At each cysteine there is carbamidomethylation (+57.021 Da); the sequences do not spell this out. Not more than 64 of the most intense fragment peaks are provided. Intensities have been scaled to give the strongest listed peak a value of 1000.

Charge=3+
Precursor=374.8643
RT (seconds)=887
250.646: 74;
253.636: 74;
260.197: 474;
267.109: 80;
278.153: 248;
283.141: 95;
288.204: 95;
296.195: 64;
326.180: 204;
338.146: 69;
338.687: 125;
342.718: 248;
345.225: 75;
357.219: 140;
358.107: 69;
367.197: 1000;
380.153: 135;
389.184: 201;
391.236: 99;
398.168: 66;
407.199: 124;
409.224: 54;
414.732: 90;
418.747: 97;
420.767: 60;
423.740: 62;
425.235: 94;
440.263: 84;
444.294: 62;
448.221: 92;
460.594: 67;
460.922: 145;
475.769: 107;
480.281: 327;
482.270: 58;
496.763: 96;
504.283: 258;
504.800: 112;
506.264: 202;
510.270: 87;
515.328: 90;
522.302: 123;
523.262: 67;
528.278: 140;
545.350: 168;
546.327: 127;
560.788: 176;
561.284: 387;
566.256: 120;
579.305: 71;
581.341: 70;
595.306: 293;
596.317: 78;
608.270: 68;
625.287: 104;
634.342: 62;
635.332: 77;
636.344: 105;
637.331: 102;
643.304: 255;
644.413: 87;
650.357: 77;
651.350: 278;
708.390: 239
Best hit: DGNKLDLYGK, almost certain, 99%
Molecular formula: C49H79N13O17 | Mass error: -0.5 ppm | Intensity explained: 32% | Cleavages seen: 7 of 9 | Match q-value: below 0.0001 | Observed mass: 1121.571 Da | Stretches of unproven order: Y8-K10
Ions assigned:
mz,ion
367.197,y(3)
480.281,y(4)
595.306,y(5)
708.390,y(6)
418.747,y(7)^2
475.769,y(8)^2
504.283,y(9)^2
528.278,b(5)
643.304,b(6)
398.168,b(4)-NH3
510.270,b(5)-H2O
625.287,b(6)-H2O

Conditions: Cleaved with trypsin. Spectra were recorded on Orbitrap Exploris 480 using HCD fragmentation.